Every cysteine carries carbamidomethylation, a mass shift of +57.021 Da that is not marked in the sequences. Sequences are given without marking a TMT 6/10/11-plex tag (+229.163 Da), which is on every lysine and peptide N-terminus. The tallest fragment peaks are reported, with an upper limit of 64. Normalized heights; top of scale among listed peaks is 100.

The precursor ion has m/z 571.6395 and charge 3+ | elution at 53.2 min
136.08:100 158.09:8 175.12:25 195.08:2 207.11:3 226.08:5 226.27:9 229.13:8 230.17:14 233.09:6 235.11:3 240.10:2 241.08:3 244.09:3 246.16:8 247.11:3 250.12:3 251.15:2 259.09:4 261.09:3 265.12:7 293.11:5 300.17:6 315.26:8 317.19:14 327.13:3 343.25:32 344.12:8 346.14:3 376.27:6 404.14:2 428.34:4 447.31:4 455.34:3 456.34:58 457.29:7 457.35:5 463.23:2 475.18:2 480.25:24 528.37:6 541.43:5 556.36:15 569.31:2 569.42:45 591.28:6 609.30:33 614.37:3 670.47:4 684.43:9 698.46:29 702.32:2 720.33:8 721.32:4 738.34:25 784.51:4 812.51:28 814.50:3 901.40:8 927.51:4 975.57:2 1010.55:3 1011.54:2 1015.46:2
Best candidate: LLLENYEEYAAR
Estimated confidence: confident, 99%
Molecular formula: C75[13C]4H122N17[15N]O24; Mass error: -1.0 ppm; Intensity explained: 81%; Bond coverage: 11 of 11; Source protein: Ubiquitin-conjugating enzyme E2 S (UBE2S, Q16763); Residues: 136-147; Protein's organism: Homo sapiens
Peak annotations: {"imm(Y)": 136.08, "b2": 456.34, "b3": 569.42, "y5": 609.30, "b1": 343.25, "b4": 698.46, "b5": 812.51, "y1": 175.12, "y6": 738.34, "y4": 480.25, "y3": 317.19, "cleaved tag": 230.17, "y2-NH3": 229.13, "y7": 901.40, "a1": 315.26, "y6-H2O": 720.33, "y2": 246.16, "y1-NH3": 158.09, "int(YE-CO)": 265.12, "y5-H2O": 591.28, "y3-NH3": 300.17, "int(YE)": 293.11, "a3": 541.43, "int(EN-H2O)": 226.08, "int(EE)": 259.09, "a2": 428.34, "a4": 670.47, "a5": 784.51, "int(YA-CO)": 207.11, "int(EN)": 244.09, "int(YA)": 235.11, "int(EE-H2O)": 241.08, "b6": 975.57, "y4-NH3": 463.23}

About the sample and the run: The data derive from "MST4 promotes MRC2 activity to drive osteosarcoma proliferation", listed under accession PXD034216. Sample from Homo sapiens. Sample details: strain: SaOS-2; material: osteosarcoma cells; tmt mix: MST4 overexpression and empty vector control, three replicates each. The enzyme used for digestion was trypsin. Data were collected with HCD fragmentation on Orbitrap Fusion.